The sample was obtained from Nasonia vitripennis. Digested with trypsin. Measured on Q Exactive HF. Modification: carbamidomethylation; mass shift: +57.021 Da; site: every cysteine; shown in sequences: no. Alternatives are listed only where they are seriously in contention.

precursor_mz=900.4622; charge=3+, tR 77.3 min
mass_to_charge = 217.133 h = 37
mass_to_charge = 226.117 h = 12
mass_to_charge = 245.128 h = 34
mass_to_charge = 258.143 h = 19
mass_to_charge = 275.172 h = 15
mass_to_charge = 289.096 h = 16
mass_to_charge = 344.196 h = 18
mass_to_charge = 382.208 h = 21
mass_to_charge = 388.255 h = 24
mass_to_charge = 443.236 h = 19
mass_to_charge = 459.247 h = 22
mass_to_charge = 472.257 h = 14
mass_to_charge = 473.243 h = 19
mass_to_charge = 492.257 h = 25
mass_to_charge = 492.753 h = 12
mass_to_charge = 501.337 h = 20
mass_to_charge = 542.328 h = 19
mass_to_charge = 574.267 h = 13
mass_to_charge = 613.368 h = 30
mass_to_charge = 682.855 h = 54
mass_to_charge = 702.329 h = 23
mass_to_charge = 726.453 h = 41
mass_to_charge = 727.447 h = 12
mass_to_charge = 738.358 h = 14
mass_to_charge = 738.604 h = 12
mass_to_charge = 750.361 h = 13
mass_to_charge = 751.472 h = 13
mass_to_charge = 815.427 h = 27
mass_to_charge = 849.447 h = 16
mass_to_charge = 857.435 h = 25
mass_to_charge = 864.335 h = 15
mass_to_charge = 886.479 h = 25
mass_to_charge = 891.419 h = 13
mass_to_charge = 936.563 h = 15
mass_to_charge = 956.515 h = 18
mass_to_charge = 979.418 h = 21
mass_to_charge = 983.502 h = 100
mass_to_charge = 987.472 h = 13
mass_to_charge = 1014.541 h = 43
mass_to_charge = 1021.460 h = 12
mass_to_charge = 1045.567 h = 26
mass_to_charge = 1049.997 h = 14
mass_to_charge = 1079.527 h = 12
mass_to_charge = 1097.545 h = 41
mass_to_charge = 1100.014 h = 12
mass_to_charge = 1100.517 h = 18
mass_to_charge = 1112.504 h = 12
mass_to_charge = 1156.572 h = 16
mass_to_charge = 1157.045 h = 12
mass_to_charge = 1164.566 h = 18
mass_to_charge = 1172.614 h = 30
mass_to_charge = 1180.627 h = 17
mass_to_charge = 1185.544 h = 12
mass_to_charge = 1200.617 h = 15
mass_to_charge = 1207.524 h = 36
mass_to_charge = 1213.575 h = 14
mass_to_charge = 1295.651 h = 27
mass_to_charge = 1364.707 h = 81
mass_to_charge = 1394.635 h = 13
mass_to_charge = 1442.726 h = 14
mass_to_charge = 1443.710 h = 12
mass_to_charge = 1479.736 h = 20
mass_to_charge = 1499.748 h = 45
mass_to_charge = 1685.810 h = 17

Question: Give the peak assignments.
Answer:
- y2 +QK, 275.172
- y3 +L, 388.255
- y4 +L, 501.337
- y6 +HL, 751.472
- y8 +AN, 936.563
- y10 +DE, 1180.627
- y11 +D, 1295.651
- y12 +F, 1442.726
- y13 +G, 1499.748
- y14 +W, 1685.810
- y16++ +CQ, 987.472
- y18++ +AI, 1079.527
- b6, 542.328
- b7 +A, 613.368
- b8 +I, 726.453
- b9 +C, 886.479
- b10 +Q, 1014.541
- b11 +W, 1200.617
- b20++, 1100.014
- b21++ +L, 1156.572
- y2-NH3, 258.143
- y21-NH3++, 1213.575
- b20++ isotope, 1100.517

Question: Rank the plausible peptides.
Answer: KAGATLAICQWGFDDEANHLLLQK
Chance of being right: 99%